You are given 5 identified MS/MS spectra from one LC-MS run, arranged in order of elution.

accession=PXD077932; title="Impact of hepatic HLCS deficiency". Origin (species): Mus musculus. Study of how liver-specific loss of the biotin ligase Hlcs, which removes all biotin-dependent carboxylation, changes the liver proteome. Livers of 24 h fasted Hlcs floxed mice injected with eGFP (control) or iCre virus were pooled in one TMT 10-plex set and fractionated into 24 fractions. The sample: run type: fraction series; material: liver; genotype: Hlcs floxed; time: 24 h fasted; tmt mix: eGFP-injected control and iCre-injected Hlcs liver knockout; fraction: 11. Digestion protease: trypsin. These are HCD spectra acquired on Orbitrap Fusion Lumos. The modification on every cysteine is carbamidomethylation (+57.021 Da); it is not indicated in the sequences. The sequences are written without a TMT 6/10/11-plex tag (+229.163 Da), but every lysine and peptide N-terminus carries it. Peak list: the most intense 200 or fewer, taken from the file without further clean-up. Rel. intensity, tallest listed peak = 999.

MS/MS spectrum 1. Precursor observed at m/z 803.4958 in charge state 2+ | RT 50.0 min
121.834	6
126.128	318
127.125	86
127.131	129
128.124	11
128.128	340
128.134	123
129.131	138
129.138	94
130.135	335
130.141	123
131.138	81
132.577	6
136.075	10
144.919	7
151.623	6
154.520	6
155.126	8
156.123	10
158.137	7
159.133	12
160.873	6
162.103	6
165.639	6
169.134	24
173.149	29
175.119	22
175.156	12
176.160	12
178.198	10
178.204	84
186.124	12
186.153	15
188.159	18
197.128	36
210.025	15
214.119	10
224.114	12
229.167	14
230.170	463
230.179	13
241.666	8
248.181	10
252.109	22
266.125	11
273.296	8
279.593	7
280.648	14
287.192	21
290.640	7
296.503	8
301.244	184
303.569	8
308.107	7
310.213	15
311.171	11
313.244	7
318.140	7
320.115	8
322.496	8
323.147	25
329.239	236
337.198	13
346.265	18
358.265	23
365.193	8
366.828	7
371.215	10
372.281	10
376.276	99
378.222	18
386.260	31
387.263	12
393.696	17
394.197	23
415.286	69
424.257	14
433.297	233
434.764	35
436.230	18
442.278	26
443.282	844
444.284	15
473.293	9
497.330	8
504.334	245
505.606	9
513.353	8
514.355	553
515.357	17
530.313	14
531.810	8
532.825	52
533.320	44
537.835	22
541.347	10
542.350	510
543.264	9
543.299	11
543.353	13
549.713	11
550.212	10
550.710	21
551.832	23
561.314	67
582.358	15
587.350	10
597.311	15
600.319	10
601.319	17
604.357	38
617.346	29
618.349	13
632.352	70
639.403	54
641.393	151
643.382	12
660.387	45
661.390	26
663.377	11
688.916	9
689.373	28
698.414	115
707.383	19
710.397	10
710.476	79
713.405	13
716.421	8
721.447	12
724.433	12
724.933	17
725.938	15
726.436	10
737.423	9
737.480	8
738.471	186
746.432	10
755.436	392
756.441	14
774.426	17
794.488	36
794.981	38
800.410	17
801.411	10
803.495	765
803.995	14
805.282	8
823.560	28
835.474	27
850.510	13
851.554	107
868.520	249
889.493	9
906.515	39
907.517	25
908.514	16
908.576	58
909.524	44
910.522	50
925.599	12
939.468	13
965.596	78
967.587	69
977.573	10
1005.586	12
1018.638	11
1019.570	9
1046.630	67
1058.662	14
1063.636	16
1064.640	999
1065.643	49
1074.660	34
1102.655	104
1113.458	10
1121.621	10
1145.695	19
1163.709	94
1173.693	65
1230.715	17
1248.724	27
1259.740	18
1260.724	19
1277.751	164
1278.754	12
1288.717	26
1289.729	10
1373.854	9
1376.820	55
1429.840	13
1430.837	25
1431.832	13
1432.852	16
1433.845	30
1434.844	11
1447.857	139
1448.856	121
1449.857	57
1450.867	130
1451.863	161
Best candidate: VNVPVIGGHAGK [99%]
Monoisotopic mass: 1604.9768 Da; Matched intensity: 79%; Protein match: Malate dehydrogenase, mitochondrial (Mdh2, P08249); Precursor neutral mass: 1604.977 Da; Order not shown by the fragments: none
Fragment matches: tag reporter (126.128) | tag reporter (127.125) | tag reporter (127.131) | tag reporter (128.124) | tag reporter (128.128) | tag reporter (128.134) | tag reporter (129.131) | tag reporter (129.138) | tag reporter (130.135) | tag reporter (130.141) | tag reporter (131.138) | int VP-CO (169.134) | int NV-CO (186.124) | int VP (197.128) | int NV (214.119) | cleaved tag (230.170) | int GGH (252.109) | int GHA (266.125) | a1 (301.244) | int PVI (310.213) | int NVP (311.171) | int GGHA (323.147) | b1 (329.239) | y1-H2O (358.265) | int IGGH (365.193) | y1 (376.276) | y6²⁺ (378.222) | a2 (415.286) | int PVIGG (424.257) | y2 (433.297) | y7²⁺ (434.764) | b2 (443.282) | b2 isotope (444.284) | y3 (504.334) | a3 (514.355) | a3 isotope (515.357) | y9²⁺ (532.825) | b3 (542.350) | b3 isotope (543.353) | b9²⁺ (551.832) | int PVIGGH (561.314) | y10²⁺ (582.358) | b10²⁺ (587.350) | b4 (639.403) | y4 (641.393) | y5 (698.414) | a5 (710.476) | b5-NH3 (721.447) | b5 (738.471) | y6 (755.436) | y6 isotope (756.441) | p-H2O²⁺ (794.488) | p-NH3²⁺ (794.981) | p²⁺ (803.495) | p²⁺ isotope (803.995) | a6 (823.560) | b6 (851.554) | y7 (868.520) | b7 (908.576) | b8 (965.596) | y8 (967.587) | y9 (1064.640) | y9 isotope (1065.643) | a9 (1074.660) | b9 (1102.655) | a10 (1145.695) | y10 (1163.709) | b10 (1173.693) | b11 (1230.715) | y11-NH3 (1260.724) | y11 (1277.751) | y11 isotope (1278.754)

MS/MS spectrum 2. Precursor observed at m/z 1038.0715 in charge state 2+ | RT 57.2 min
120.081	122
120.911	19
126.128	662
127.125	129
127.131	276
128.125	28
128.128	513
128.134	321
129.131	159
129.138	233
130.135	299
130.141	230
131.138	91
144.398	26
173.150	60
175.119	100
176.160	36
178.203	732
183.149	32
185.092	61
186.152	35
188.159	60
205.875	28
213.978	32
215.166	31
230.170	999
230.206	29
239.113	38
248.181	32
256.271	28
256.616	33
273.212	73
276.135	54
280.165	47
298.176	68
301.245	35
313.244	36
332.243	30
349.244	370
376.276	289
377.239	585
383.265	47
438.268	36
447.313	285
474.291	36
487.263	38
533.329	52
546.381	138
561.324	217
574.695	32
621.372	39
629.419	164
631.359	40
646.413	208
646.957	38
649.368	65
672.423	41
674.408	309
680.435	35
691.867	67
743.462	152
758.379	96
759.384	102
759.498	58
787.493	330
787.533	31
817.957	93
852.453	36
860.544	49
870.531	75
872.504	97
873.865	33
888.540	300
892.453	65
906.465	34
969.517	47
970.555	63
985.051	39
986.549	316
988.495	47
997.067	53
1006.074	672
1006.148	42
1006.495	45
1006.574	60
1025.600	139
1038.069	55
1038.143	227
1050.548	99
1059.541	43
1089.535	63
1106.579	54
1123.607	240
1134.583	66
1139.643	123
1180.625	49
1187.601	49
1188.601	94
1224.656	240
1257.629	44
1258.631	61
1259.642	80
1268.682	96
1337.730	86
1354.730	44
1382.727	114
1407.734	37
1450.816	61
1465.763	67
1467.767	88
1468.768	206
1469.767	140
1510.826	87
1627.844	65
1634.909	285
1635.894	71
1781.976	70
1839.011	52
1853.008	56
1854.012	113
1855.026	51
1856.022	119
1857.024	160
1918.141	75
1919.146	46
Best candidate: FPSLLTHNENM[Oxidation]VAK [99%]
Monoisotopic mass: 2074.1287 Da; Matched intensity: 68%; Protein match: Large ribosomal subunit protein uL1 (Rpl10a, P53026); Precursor neutral mass: 2074.128 Da; Order not shown by the fragments: none
Fragment matches: imm(F) (120.081) | tag reporter (126.128) | tag reporter (127.125) | tag reporter (127.131) | tag reporter (128.125) | tag reporter (128.128) | tag reporter (128.134) | tag reporter (129.131) | tag reporter (129.138) | tag reporter (130.135) | tag reporter (130.141) | tag reporter (131.138) | cleaved tag (230.170) | int PSL-H2O (280.165) | int PSL (298.176) | a1 (349.244) | y1 (376.276) | b1 (377.239) | y2 (447.313) | b2 (474.291) | a3 (533.329) | y3 (546.381) | b3 (561.324) | y4-CH4SO (629.419) | a4 (646.413) | int PSLLTH (649.368) | b4 (674.408) | b10²⁺ (691.867) | y5-CH4SO (743.462) | a5 (759.498) | b5 (787.493) | a6 (860.544) | b6-H2O (870.531) | y6-CH4SO (872.504) | b6 (888.540) | y7-CH4SO (986.549) | p-CH4SO²⁺ (1006.074) | p-CH4SO²⁺ isotope (1006.574) | b7 (1025.600) | p²⁺ (1038.069) | y7 (1050.548) | y8-CH4SO (1123.607) | b8 (1139.643) | y8 (1187.601) | y9-CH4SO (1224.656) | b9 (1268.682) | y10-CH4SO (1337.730) | a10 (1354.730) | b10 (1382.727) | y11-CH4SO (1450.816) | b11-CH4SO (1465.763) | y13-CH4SO (1634.909)

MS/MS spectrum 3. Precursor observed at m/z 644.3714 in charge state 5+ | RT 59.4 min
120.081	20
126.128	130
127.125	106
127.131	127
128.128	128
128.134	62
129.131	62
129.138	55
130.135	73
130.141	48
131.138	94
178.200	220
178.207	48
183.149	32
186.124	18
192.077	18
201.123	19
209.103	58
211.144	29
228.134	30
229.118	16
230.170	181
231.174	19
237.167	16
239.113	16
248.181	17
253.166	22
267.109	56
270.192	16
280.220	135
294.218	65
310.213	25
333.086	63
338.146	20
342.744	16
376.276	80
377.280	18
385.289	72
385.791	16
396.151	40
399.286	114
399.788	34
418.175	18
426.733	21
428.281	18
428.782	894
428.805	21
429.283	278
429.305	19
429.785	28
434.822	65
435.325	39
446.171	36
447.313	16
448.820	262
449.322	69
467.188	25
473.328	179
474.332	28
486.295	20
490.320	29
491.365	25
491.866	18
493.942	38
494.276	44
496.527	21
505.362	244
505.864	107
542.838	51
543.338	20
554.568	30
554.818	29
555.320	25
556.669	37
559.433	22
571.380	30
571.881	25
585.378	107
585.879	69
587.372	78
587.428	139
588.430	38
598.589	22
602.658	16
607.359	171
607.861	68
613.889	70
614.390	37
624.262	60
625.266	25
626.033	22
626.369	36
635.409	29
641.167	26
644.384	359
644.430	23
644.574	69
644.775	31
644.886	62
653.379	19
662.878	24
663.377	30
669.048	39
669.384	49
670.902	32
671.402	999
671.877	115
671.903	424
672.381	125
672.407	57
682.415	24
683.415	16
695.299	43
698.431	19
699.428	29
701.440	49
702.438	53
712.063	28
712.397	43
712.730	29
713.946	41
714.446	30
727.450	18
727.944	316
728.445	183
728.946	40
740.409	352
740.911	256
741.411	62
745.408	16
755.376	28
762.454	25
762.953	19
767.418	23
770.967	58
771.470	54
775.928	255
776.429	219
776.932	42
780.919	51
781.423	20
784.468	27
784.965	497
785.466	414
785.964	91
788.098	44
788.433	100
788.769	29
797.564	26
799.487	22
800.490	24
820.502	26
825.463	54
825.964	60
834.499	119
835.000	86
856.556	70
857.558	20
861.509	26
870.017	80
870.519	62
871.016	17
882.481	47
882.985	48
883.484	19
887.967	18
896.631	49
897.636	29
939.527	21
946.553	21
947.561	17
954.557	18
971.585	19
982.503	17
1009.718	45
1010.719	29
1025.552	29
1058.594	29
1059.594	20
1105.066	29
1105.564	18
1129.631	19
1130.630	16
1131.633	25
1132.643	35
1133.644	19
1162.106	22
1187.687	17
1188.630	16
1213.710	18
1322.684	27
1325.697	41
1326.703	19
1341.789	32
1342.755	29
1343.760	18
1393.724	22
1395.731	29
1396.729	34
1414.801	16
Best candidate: KPLVLCGDLNVAHEEIDLRNPK [99%]
Monoisotopic mass: 3216.8261 Da; Matched intensity: 78%; Protein match: DNA repair nuclease/redox regulator APEX1 (Apex1, P28352); Precursor neutral mass: 3216.821 Da; Order not shown by the fragments: L18-R19
Fragment matches: tag reporter (126.128) | tag reporter (127.125) | tag reporter (127.131) | tag reporter (128.128) | tag reporter (128.134) | tag reporter (129.131) | tag reporter (129.138) | tag reporter (130.135) | tag reporter (130.141) | tag reporter (131.138) | int PL-CO (183.149) | int DL-CO (201.123) | int AH (209.103) | int PL (211.144) | int LN (228.134) | int DL (229.118) | cleaved tag (230.170) | cleaved tag isotope (231.174) | y2²⁺ (237.167) | int HE-CO (239.113) | int HE (267.109) | int LR (270.192) | b1²⁺ (294.218) | int PLV (310.213) | int CGD (333.086) | int AHE (338.146) | b2²⁺ (342.744) | y1 (376.276) | y1 isotope (377.280) | int HEE (396.151) | b3²⁺ (399.286) | b3²⁺ isotope (399.788) | y5²⁺ (428.782) | y5²⁺ isotope (429.283) | y5²⁺ 2nd isotope (429.785) | int LCGD (446.171) | b4²⁺ (448.820) | b4²⁺ isotope (449.322) | int AHEE (467.188) | y2 (473.328) | y2 isotope (474.332) | y6²⁺ (486.295) | y10³⁺ (493.942) | y10³⁺ isotope (494.276) | b5²⁺ (505.362) | b5²⁺ isotope (505.864) | y7²⁺ (542.838) | y7²⁺ isotope (543.338) | a1 (559.433) | b6²⁺ (585.378) | b6²⁺ isotope (585.879) | y3 (587.372) | b1 (587.428) | b1 isotope (588.430) | y8²⁺ (607.359) | y8²⁺ isotope (607.861) | b7²⁺ (613.889) | b7²⁺ isotope (614.390) | b13³⁺ (626.033) | b13³⁺ isotope (626.369) | b14³⁺ (669.048) | b14³⁺ isotope (669.384) | b8²⁺ (671.402) | y9²⁺ (671.877) | b8²⁺ isotope (671.903) | y9²⁺ isotope (672.381) | b8²⁺ 2nd isotope (672.407) | b15³⁺ (712.063) | b15³⁺ isotope (712.397) | b15³⁺ 2nd isotope (712.730) | b9²⁺ (727.944) | b9²⁺ isotope (728.445) | b9²⁺ 2nd isotope (728.946) | y10²⁺ (740.409) | y10²⁺ isotope (740.911) | y10²⁺ 2nd isotope (741.411) | y11-NH3²⁺ (767.418) | y11²⁺ (775.928) | y11²⁺ isotope (776.429) | y11²⁺ 2nd isotope (776.932) | b10²⁺ (784.965) | b10²⁺ isotope (785.466) | b10²⁺ 2nd isotope (785.964) | b17³⁺ (788.098) | b17³⁺ isotope (788.433) | b17³⁺ 2nd isotope (788.769) | b3 (797.564) | y12²⁺ (825.463) | y12²⁺ isotope (825.964) | b11²⁺ (834.499) | b11²⁺ isotope (835.000) | y5 (856.556) | y5 isotope (857.558) | b12-NH3²⁺ (861.509) | b12²⁺ (870.017) | b12²⁺ isotope (870.519) | b12²⁺ 2nd isotope (871.016) | y13²⁺ (882.481) | y13²⁺ isotope (882.985) | y13²⁺ 2nd isotope (883.484) | b4 (896.631) | b4 isotope (897.636) | y6-NH3 (954.557) | y6 (971.585) | b5 (1009.718) | b5 isotope (1010.719) | b15-H2O²⁺ (1058.594) | y17²⁺ (1105.066) | y17²⁺ isotope (1105.564) | y8 (1213.710) | b8 (1341.789) | y9 (1342.755) | y9 isotope (1343.760)

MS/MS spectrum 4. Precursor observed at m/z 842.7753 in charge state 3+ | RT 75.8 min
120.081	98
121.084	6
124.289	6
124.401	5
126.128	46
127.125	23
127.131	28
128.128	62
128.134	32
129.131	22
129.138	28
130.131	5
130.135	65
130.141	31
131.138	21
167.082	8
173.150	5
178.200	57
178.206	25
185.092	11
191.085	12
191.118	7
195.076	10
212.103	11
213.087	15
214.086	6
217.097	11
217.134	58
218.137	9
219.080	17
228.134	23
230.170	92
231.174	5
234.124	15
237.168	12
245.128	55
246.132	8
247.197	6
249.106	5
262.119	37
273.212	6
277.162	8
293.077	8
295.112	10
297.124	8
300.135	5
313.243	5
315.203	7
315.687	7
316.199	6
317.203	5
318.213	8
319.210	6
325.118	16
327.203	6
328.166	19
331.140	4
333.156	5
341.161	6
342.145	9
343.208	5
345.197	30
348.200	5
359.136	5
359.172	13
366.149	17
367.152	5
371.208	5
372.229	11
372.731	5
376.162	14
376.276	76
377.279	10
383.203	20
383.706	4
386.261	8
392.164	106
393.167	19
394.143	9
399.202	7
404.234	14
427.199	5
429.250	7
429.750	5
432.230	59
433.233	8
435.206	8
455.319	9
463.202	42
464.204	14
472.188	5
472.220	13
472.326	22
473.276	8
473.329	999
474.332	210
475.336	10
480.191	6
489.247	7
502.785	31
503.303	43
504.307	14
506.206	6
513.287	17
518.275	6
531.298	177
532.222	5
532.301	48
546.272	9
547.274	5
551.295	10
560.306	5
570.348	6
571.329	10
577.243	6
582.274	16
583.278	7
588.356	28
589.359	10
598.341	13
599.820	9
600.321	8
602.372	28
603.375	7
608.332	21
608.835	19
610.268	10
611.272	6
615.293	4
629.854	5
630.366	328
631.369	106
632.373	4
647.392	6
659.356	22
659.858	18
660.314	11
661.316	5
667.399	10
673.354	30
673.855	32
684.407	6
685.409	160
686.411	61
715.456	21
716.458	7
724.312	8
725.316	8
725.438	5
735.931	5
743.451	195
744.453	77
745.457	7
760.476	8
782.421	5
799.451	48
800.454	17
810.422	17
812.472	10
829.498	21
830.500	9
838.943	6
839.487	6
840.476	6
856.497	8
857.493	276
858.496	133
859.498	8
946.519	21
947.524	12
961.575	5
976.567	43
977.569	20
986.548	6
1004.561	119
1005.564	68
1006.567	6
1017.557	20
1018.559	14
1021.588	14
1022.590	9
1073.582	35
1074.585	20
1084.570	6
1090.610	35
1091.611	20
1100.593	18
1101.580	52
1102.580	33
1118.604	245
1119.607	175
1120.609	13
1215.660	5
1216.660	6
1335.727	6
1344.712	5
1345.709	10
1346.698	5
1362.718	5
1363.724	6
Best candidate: DSVVLNFNPFM[Oxidation]AFNPDPK [99%]
Monoisotopic mass: 2525.3030 Da; Matched intensity: 86%; Protein match: Carnitine O-palmitoyltransferase 2, mitochondrial (Cpt2, P52825); Precursor neutral mass: 2525.304 Da; Order not shown by the fragments: none
Fragment matches: imm(F) (120.081) | imm(F) isotope (121.084) | tag reporter (126.128) | tag reporter (127.125) | tag reporter (127.131) | tag reporter (128.128) | tag reporter (128.134) | tag reporter (129.131) | tag reporter (129.138) | tag reporter (130.131) | tag reporter (130.135) | tag reporter (130.141) | tag reporter (131.138) | int PD-CO (185.092) | int M[Oxidation]A-CO (191.085) | int NP (212.103) | int PD (213.087) | int PF-CO (217.134) | int PF-CO isotope (218.137) | int M[Oxidation]A (219.080) | int LN (228.134) | cleaved tag (230.170) | cleaved tag isotope (231.174) | int NF-CO (234.124) | y2²⁺ (237.168) | int PF (245.128) | int PF isotope (246.132) | int NF (262.119) | int FM[Oxidation] (295.112) | int VLN (327.203) | int AFN (333.156) | y4²⁺ (343.208) | b1 (345.197) | int FNP (359.172) | int FM[Oxidation]A (366.149) | int FM[Oxidation]A isotope (367.152) | int NFN (376.162) | y1 (376.276) | y1 isotope (377.279) | int PFM[Oxidation] (392.164) | int PFM[Oxidation] isotope (393.167) | a2 (404.234) | b2 (432.230) | b2 isotope (433.233) | y2-H2O (455.319) | int PFM[Oxidation]A (463.202) | int PFM[Oxidation]A isotope (464.204) | y2 (473.329) | y2 isotope (474.332) | y2 2nd isotope (475.336) | int M[Oxidation]AFN (480.191) | int LNFN (489.247) | a3 (503.303) | a3 isotope (504.307) | int NPFM[Oxidation] (506.206) | b3-H2O (513.287) | b3 (531.298) | b3 isotope (532.301) | y3-H2O (570.348) | y3-NH3 (571.329) | y3 (588.356) | y3 isotope (589.359) | a4 (602.372) | a4 isotope (603.375) | int PFM[Oxidation]AF (610.268) | int PFM[Oxidation]AF isotope (611.272) | b4 (630.366) | b4 isotope (631.369) | b4 2nd isotope (632.373) | y4-H2O (667.399) | y4 (685.409) | y4 isotope (686.411) | a5 (715.456) | a5 isotope (716.458) | int PFM[Oxidation]AFN (724.312) | int PFM[Oxidation]AFN isotope (725.316) | b5-H2O (725.438) | b5 (743.451) | b5 isotope (744.453) | b5 2nd isotope (745.457) | y5-NH3 (782.421) | y5 (799.451) | y5 isotope (800.454) | a6 (829.498) | a6 isotope (830.500) | b6-H2O (839.487) | b6 (857.493) | b6 isotope (858.496) | b6 2nd isotope (859.498) | y6 (946.519) | y6 isotope (947.524) | a7 (976.567) | a7 isotope (977.569) | b7-H2O (986.548) | b7 (1004.561) | b7 isotope (1005.564) | b7 2nd isotope (1006.567) | y7 (1017.557) | y7 isotope (1018.559) | a8 (1090.610) | a8 isotope (1091.611) | b8-H2O (1100.593) | b8-NH3 (1101.580) | b8-NH3 isotope (1102.580) | b8 (1118.604) | b8 isotope (1119.607) | b8 2nd isotope (1120.609) | b9 (1215.660) | b9 isotope (1216.660) | b10-H2O (1344.712) | b10-NH3 (1345.709) | b10 (1362.718) | b10 isotope (1363.724)

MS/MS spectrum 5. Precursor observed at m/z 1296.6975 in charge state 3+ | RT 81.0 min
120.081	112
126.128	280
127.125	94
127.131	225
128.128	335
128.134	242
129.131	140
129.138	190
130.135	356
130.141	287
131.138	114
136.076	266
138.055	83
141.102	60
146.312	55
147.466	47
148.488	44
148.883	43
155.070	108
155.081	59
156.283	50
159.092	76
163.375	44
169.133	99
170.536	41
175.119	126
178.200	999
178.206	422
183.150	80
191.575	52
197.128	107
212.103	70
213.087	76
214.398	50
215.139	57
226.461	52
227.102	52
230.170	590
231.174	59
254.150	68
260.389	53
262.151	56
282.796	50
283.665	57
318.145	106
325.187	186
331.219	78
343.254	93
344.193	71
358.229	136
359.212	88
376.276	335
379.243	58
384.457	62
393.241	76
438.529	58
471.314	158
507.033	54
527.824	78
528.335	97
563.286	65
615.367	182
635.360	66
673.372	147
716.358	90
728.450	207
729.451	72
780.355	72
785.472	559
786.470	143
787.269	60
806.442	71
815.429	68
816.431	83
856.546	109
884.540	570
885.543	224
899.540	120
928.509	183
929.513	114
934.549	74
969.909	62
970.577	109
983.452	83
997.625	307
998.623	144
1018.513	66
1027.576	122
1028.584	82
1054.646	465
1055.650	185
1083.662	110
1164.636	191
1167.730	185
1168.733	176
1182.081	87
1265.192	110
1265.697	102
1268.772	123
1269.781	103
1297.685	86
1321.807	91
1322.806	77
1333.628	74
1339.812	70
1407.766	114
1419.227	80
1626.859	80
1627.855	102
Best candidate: QLGSLGVLGITAPVQYGGSGLGYLEHVLVM[Oxidation]EEISR [90%]
Monoisotopic mass: 3887.0706 Da; Matched intensity: 60%; Protein match: Isovaleryl-CoA dehydrogenase, mitochondrial (Ivd, Q9JHI5); Precursor neutral mass: 3887.071 Da; Order not shown by the fragments: P13-V29, M30-I33
Fragment matches: tag reporter (126.128) | tag reporter (127.125) | tag reporter (127.131) | tag reporter (128.128) | tag reporter (128.134) | tag reporter (129.131) | tag reporter (129.138) | tag reporter (130.135) | tag reporter (130.141) | tag reporter (131.138) | imm(Y) (136.076) | y1 (175.119) | cleaved tag (230.170) | cleaved tag isotope (231.174) | y2 (262.151) | int PVQ (325.187) | b1 (358.229) | b2 (471.314) | b3 (528.335) | b4 (615.367) | y6-CH4SO (716.358) | b5 (728.450) | b5 isotope (729.451) | y6 (780.355) | b6 (785.472) | b6 isotope (786.470) | y7-CH4SO (815.429) | a7 (856.546) | b7 (884.540) | b7 isotope (885.543) | y8-CH4SO (928.509) | y8-CH4SO isotope (929.513) | b8 (997.625) | b8 isotope (998.623) | y9-CH4SO (1027.576) | y9-CH4SO isotope (1028.584) | b9 (1054.646) | b9 isotope (1055.650) | y10-CH4SO (1164.636) | b10 (1167.730) | b10 isotope (1168.733) | b11 (1268.772) | b11 isotope (1269.781) | b12-H2O (1321.807) | b12-H2O isotope (1322.806) | b12 (1339.812) | y14-CH4SO (1626.859) | y14-CH4SO isotope (1627.855)
Probable second peptide in the scan: SLQDIIAILGM[Oxidation]DELSEEDK, 2+, precursor 1297.19. Ions: y1 (376.276) | b4 (673.372) | b6 (899.540) | b7 (970.577) | b8 (1083.662)